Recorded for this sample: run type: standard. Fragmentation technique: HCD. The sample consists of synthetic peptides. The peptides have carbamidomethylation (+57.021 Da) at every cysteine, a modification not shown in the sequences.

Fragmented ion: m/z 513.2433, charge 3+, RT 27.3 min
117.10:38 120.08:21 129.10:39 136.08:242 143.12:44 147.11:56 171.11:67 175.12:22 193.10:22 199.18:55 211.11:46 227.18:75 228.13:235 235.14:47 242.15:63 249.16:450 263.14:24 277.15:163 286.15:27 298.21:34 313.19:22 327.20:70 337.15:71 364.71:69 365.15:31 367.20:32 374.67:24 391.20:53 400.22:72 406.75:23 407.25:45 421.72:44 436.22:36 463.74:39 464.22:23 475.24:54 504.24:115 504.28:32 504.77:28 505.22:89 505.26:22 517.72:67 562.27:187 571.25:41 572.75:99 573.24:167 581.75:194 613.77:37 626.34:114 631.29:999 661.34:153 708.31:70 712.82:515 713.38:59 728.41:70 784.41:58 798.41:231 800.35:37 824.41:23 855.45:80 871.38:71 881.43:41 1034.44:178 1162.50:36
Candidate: LYVQYYHCTYK
Reliability: secure, 99%
Modified residues: only the fixed ones | Calculated mass: 1536.7071 Da | Precursor mass error: +0.6 ppm | Share of listed intensity explained: 60% | Bond coverage: 8 of 10
Interpreted peaks:
129.10: y1-H2O
136.08: immonium Y
147.11: y1
228.13: internal VQ
235.14: internal YV-CO
249.16: a2
263.14: internal YV
277.15: b2
391.20: internal YVQ
504.28: b4
517.72: y7++
571.25: y4
572.75: y8-H2O++
573.24: y8-NH3++
581.75: y8++
631.29: y9++
708.31: y5
712.82: y10++
871.38: y6
1034.44: y7
1162.50: y8